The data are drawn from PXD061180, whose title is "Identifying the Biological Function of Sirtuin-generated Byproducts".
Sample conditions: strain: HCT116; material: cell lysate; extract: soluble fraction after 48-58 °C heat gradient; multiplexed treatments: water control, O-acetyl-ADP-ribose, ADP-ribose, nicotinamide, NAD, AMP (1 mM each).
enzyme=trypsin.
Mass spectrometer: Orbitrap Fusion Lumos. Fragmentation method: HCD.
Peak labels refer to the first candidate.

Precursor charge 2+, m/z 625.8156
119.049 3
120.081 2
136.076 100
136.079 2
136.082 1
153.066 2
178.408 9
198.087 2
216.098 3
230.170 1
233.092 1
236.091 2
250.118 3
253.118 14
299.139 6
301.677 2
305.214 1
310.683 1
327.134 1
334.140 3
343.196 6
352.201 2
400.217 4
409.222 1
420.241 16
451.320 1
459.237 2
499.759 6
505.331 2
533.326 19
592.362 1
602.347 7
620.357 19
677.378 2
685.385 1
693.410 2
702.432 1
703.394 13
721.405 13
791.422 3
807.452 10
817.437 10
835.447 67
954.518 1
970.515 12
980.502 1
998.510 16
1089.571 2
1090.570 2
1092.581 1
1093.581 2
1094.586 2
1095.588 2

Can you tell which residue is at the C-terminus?
A, that is, alanine.

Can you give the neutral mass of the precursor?
By the relation M = (m/z − 1.00728) × 2, M is 1249.617 Da.

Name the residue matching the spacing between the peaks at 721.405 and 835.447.
The spacing of 114.042 matches asparagine (N), whose residue mass is 114.043.

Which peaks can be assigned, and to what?
253.118 is y2 +YA, 420.241 is b1 +(+304.21)-D, 533.326 is b2 +I, 620.357 is b3 +S, 721.405 is b4 +T, 835.447 is b5 +N, 998.510 is b6 +Y, 602.347 is b3-18, 703.394 is b4-18, 817.437 is b5-18, 980.502 is b6-18, 505.331 is a2, 592.362 is a3, 693.410 is a4, 807.452 is a5, 970.515 is a6, 198.087 is int TN-18, 216.098 is int TN, 299.139 is int YY-28, 327.134 is int YY, 136.076 is immonium Y, 305.214 is cleaved tag

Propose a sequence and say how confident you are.
(+304.21)-DISTNYYA
Certainty: confident, 99%
Competing matches: none in contention

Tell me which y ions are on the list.
y2.

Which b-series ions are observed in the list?
b1, b2, b3, b4, b5 and b6.

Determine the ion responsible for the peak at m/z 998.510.
The annotation at m/z 998.510 is b6, which stands for the first 6 residues (DISTNY), charge 1+.

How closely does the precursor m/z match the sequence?
Calc. m/z 625.8148, error +1.2 ppm.